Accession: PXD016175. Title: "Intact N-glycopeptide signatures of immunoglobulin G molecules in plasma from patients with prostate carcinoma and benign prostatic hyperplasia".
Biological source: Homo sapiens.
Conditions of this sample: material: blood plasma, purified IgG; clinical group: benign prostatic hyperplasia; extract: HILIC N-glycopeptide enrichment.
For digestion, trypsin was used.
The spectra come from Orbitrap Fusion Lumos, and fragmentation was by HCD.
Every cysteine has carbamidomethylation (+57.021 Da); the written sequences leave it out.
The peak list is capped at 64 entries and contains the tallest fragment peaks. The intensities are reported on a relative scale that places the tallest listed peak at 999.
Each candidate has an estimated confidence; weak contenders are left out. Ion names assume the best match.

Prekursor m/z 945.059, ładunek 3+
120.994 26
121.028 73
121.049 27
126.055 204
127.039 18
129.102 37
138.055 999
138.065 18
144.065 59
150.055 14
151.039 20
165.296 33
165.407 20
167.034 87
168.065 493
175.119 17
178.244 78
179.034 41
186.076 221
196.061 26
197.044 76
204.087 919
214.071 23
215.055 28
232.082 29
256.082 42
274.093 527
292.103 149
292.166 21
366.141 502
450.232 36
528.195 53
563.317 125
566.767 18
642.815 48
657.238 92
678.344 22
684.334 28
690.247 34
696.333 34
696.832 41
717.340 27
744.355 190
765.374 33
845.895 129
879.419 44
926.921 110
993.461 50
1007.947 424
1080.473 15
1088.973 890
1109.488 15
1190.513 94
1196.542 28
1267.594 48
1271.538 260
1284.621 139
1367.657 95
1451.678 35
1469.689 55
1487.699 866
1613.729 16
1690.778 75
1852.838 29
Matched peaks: y1 +R (175.119); y4 +SST (450.232); y5 +I (563.317); y6 +D (678.344); y7 +S (765.374); y8 +N (879.419); y9 +N (993.461); b2 +YK (292.166); oxonium HexNAc fragment (138.055); oxonium HexNAc fragment (144.065); oxonium HexNAc-2H2O (168.065); oxonium HexNAc-H2O (186.076); oxonium HexNAc (204.087); oxonium NeuAc-H2O (274.093); oxonium NeuAc (292.103); oxonium HexHexNAc (366.141); oxonium Hex2HexNAc (528.195); Y0²⁺ (642.815); oxonium HexHexNAcNeuAc (657.238); Y1²⁺ (744.355); Y2²⁺ (845.895); Y3²⁺ (926.921); Y4²⁺ (1007.947); Y5²⁺ (1088.973); Y0 (1284.621); Y1 (1487.699); Y2 (1690.778); Y3 (1852.838)
Call: YKN[Glycan:HexNAc3Hex4NeuAc1]NSDISSTR [0.90]
Modifications: an N-glycan of composition HexNAc3Hex4NeuAc1 on N3
Calculated mass: 2832.1554 Da
Matched intensity: 80%
Bond coverage: 7 of 10
Observed mass: 2832.155 Da